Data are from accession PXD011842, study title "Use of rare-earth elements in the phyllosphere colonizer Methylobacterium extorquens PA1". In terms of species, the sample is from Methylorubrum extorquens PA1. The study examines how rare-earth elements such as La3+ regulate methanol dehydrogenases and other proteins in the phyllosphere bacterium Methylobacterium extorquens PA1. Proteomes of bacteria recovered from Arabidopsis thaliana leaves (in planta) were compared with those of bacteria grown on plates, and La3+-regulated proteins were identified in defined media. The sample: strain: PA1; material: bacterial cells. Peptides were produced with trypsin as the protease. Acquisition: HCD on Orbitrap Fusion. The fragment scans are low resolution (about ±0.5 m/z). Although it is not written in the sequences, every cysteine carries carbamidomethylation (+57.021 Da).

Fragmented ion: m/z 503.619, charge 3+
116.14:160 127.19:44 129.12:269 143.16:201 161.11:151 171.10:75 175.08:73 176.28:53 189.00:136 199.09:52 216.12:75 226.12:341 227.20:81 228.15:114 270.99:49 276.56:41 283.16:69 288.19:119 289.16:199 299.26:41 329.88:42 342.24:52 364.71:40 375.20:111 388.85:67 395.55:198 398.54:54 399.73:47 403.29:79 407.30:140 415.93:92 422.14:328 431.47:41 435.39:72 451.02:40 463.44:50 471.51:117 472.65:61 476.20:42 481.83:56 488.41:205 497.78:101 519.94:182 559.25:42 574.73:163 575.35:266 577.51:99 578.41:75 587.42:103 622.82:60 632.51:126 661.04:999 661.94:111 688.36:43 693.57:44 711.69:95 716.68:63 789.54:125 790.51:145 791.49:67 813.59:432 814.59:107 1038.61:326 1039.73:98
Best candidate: STGPQPKPEVLSLR
Probability: 0.99
Chemical formula: C66H113N19O21
Monoisotopic mass: 1507.8358 Da
Taxon: Methylorubrum extorquens
Neutral mass: 1507.835 Da
Order taken from the database: P4-Q5, P8-E9
Explained peaks: 175.08 is y1; 288.19 is y2; 375.20 is y3; 488.41 is y4; 587.42 is y5; 813.59 is y7; 407.30 is y7++; 471.51 is y8++; 1038.61 is y9; 519.94 is y9++; 632.51 is y11++; 422.14 is y11+++; 661.04 is y12++; 711.69 is y13++; 189.00 is b2; 171.10 is b2-H2O; 228.15 is b3-H2O; 161.11 is a2; 497.78 is precursor-H2O+++; 814.59 is y7 iso1; 1039.73 is y9 iso1